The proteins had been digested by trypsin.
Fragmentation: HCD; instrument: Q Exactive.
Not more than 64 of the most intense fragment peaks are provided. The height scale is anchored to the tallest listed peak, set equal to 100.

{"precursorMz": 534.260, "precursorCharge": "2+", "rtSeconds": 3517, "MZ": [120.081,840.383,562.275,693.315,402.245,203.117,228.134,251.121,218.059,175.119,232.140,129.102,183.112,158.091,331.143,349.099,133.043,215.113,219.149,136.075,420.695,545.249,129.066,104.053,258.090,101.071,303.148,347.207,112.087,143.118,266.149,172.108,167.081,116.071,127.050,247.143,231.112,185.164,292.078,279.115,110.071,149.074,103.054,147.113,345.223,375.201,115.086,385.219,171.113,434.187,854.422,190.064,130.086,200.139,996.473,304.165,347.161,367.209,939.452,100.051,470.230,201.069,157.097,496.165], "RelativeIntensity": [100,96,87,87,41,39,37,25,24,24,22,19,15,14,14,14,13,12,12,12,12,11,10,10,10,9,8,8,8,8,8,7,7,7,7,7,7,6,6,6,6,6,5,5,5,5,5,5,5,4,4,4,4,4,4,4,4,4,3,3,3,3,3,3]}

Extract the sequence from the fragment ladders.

Precursor: m/z 534.260; charge: 2+; neutral mass: 1066.505 Da.

From a start of water plus a proton (19.018), the y ions read from the C-terminal end:
y1 175.119: +156.101 = R
y2 232.140: +57.021 = G
y3 345.223: +113.083 = L/I
y4 402.245: +57.022 = G
y5 562.275: +160.030 = C(+57.02)
y6 693.315: +131.040 = M
y7 840.383: +147.068 = F
y8 939.452: +99.069 = V
y9 996.473: +57.021 = G
Remaining mass between the last y ion and MH+: 71.04 = A

The b series goes from the N-terminus, and its starting value is a proton (1.007):
b ion 129.066: +128.059 = a gap (could be Q, or A + G, in either order)
b ion 228.134: +99.068 = V
b ion 375.201: +147.067 = F

The peptide in the match is AGVFMC(cam)GIGR, at 1066.505 Da by calculation. The mass differences alone cannot distinguish L from I.

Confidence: 99%
Peak identities:
m/z 120.081: imm. F
m/z 840.383: y7+
m/z 562.275: y5+
m/z 693.315: y6+
m/z 402.245: y4+
m/z 228.134: b3+
m/z 251.121: int. FM-CO
m/z 218.059: int. C(cam)G
m/z 175.119: y1+
m/z 232.140: y2+
m/z 129.102: int. GV-CO
m/z 158.091: y1-NH3+
m/z 331.143: int. C(cam)GI
m/z 349.099: int. MC(cam)G
m/z 133.043: imm. C(cam)
m/z 215.113: y2-NH3+
m/z 219.149: int. VF-CO
m/z 420.695: y7++
m/z 545.249: y5-NH3+
m/z 129.066: b2+
m/z 104.053: imm. M
m/z 101.071: a2+
m/z 347.207: a4+
m/z 112.087: imm. R-NH3
m/z 143.118: int. GI-CO
m/z 247.143: int. VF
m/z 292.078: int. MC(cam)
m/z 279.115: int. FM
m/z 345.223: y3+
m/z 375.201: b4+
m/z 385.219: y4-NH3+
m/z 171.113: int. GI
m/z 190.064: int. C(cam)G-CO
m/z 200.139: a3+
m/z 996.473: y9+
m/z 304.165: int. GVF
m/z 347.161: y6++
m/z 939.452: y8+
m/z 470.230: y8++
m/z 157.097: int. GV
m/z 496.165: int. FMC(cam)G